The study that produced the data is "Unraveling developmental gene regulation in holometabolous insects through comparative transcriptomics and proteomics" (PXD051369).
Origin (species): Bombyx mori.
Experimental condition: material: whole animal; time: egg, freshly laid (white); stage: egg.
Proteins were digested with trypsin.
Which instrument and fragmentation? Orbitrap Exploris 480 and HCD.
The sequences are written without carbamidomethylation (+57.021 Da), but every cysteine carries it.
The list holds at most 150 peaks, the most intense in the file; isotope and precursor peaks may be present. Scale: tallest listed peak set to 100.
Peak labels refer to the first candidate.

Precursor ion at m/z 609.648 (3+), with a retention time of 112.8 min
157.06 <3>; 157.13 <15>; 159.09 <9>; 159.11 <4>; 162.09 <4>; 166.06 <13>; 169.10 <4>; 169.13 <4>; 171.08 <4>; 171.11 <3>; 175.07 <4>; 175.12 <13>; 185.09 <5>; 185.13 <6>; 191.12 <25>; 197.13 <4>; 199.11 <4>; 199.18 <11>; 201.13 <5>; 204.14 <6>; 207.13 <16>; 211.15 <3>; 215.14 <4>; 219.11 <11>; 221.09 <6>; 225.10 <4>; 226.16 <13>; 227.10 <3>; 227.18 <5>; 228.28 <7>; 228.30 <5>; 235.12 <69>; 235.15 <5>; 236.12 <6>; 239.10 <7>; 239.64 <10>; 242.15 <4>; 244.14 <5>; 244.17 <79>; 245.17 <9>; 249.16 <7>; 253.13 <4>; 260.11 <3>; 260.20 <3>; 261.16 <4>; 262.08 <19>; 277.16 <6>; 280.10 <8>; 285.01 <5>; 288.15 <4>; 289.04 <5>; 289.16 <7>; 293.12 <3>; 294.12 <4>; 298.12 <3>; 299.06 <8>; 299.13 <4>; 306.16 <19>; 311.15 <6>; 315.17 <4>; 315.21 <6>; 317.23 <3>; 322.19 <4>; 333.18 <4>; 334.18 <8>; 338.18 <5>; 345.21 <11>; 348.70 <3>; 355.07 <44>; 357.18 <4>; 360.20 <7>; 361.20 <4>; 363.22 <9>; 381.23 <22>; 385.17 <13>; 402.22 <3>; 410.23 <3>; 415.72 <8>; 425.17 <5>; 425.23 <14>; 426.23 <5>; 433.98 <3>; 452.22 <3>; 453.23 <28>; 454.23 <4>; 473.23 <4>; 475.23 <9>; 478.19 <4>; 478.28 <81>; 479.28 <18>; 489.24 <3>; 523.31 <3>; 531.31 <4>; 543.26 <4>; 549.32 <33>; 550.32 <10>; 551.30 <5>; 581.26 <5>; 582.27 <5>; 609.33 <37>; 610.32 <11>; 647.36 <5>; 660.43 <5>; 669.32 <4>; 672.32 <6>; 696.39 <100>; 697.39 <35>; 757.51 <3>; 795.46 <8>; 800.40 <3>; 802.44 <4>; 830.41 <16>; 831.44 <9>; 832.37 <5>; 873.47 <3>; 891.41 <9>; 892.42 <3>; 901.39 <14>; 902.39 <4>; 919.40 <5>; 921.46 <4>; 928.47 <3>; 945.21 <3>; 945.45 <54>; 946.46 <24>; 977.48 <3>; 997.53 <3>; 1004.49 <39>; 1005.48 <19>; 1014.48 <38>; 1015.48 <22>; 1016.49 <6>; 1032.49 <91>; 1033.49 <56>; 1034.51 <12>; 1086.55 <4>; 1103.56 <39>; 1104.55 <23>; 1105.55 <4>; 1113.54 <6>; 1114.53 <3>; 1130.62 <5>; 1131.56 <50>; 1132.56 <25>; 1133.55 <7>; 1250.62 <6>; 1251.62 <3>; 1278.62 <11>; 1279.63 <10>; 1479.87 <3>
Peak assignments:
y(2) +PK	244.17
y(3) +H	381.23
y(3)++	191.12
y(4) +P	478.28
y(4)++	239.64
y(5) +A	549.32
y(6) +F	696.39
y(6)++	348.70
y(7) +V	795.46
b(2) +FL	261.16
b(6)++	415.72
b(7) +D	945.45
b(7)++	473.23
b(8) +S	1032.49
b(9) +V	1131.56
b(10) +F	1278.62
y(2)-H2O	226.16
y(3)-H2O	363.22
y(14)-H2O++	831.44
b(8)-H2O	1014.48
b(9)-H2O	1113.54
b(9)-NH3	1114.53
a(8)	1004.49
a(9)	1103.56
a(10)	1250.62
int. AP	169.10
int. PH-CO	207.13
int. FA	219.11
int. PH	235.12
int. YL-CO	249.16
int. YL	277.16
int. APH	306.16
int. SVF	334.18
int. FAPH	453.23
int. PH iso1	236.12
y(2) iso1	245.17
int. FAPH iso1	454.23
y(4) iso1	479.28
y(6) iso1	697.39
b(7) iso1	946.46
b(8)-H2O iso1	1015.48
b(8)-H2O iso2	1016.49
b(8) iso1	1033.49
b(9) iso1	1132.56
b(9) iso2	1133.55
b(10) iso1	1279.63
Matches:
- FLDYLRDSVFAPHPK plus a sodium ion in place of a proton (+21.982 Da), site not determined 0.90
Precursor neutral mass: 1825.922 Da